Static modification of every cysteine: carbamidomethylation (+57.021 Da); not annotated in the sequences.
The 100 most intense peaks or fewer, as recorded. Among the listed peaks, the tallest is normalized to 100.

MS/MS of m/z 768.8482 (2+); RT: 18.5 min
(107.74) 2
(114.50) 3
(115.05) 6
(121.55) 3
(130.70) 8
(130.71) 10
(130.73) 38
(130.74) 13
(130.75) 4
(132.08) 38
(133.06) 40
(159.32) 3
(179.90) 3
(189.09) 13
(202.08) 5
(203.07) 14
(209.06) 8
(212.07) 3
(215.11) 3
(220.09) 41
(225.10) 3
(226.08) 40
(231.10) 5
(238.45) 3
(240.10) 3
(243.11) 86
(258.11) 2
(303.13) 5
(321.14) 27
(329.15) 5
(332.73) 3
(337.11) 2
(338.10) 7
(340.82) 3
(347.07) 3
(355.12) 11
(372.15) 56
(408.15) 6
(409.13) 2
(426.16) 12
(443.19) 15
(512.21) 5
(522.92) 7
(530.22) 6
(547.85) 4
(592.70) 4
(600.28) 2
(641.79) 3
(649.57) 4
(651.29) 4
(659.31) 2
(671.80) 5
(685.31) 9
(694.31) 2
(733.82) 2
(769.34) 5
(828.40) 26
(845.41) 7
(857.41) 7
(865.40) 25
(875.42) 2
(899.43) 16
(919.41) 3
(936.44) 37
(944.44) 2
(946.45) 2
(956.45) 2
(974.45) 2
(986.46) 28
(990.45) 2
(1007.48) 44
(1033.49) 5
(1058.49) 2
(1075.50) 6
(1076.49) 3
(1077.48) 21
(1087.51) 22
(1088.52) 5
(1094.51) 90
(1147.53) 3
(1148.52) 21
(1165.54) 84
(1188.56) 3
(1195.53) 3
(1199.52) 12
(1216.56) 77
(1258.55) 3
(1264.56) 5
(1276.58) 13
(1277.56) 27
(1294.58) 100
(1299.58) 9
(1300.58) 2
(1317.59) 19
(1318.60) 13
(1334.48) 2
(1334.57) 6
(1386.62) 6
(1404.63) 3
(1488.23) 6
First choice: NQEASAARASTETSN (99%)
PTMs: none; Formula: C58H97N21O28; Theoretical neutral mass: 1535.6812 Da; Precursor mass error: +0.4 ppm; Residues whose order the peaks leave open: N1-Q2
Peak assignments: 115.05: y1-H2O, 133.06: y1, 189.09: ST internal, 202.08: y2-H2O, 203.07: y2-NH3, 215.11: a2, 220.09: y2, 225.10: b2-H2O, 226.08: b2-NH3, 231.10: TE internal, 240.10: QE-H2O internal, 243.11: b2, 258.11: QE internal, 303.13: y3-H2O, 321.14: y3, 329.15: QEA internal, 355.12: b3-NH3, 372.15: b3, 426.16: b4-NH3, 443.19: b4, 512.21: b5-H2O, 530.22: b5, 659.31: b13++, 694.31: b14-NH3++, 828.40: b8, 865.40: y8, 899.43: b9, 919.41: y9-NH3, 936.44: y9, 986.46: b10, 990.45: y10-NH3, 1007.48: y10, 1076.49: y11-H2O, 1077.48: y11-NH3, 1087.51: b11, 1088.52: b11 M+1, 1094.51: y11, 1147.53: y12-H2O, 1148.52: y12-NH3, 1165.54: y12, 1188.56: a12, 1199.52: b12-NH3, 1216.56: b12, 1276.58: y13-H2O, 1277.56: y13-NH3, 1294.58: y13, 1317.59: b13, 1318.60: b13 M+1, 1386.62: b14-H2O, 1404.63: b14

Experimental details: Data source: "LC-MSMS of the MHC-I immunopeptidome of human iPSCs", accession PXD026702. The sample was prepared from Homo sapiens. Measurement was carried out with no protease digestion. Instrument = Q Exactive HF.